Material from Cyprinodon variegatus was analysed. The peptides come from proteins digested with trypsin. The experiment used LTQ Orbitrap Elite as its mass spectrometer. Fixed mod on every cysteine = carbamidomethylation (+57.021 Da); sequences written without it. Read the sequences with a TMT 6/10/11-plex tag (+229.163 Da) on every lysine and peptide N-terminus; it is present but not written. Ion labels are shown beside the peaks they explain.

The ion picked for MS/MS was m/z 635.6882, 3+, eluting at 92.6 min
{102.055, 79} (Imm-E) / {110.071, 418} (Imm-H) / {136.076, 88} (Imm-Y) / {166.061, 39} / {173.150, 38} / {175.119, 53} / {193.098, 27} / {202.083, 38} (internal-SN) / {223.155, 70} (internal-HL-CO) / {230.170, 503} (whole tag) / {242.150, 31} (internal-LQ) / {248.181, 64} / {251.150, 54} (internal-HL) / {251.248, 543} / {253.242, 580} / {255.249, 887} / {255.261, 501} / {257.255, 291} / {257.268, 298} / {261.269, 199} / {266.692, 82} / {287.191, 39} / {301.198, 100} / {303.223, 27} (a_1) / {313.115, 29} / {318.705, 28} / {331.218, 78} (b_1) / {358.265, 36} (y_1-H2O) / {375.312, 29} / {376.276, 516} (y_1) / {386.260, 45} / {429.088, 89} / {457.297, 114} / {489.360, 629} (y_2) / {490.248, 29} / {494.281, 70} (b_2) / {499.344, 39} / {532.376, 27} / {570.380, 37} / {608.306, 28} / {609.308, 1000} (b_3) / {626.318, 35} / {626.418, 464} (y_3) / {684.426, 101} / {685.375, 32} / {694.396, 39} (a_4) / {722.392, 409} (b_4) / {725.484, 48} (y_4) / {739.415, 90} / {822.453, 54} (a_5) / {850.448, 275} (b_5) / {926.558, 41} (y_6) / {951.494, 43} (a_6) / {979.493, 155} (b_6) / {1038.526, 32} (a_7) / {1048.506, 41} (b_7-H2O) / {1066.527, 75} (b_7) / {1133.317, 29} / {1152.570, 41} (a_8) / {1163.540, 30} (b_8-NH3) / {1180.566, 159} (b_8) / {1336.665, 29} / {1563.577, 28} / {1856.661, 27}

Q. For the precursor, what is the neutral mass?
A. Evaluating 3 × (m/z − 1.00728) gives 1904.043 Da.

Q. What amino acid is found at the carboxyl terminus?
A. That is lysine (K).

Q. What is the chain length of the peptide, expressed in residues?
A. Residue count: 12.

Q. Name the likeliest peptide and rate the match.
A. TYDLQESNVHLK (confident)
Probable second peptide in the scan: GVAINMVTEDDKR (3+, m/z 636.02): y_1 at 175.119, b_2 at 386.260, b_3 at 457.297, y_2 at 532.376, b_4 at 570.380, b_5 at 684.426, y_9 at 1336.665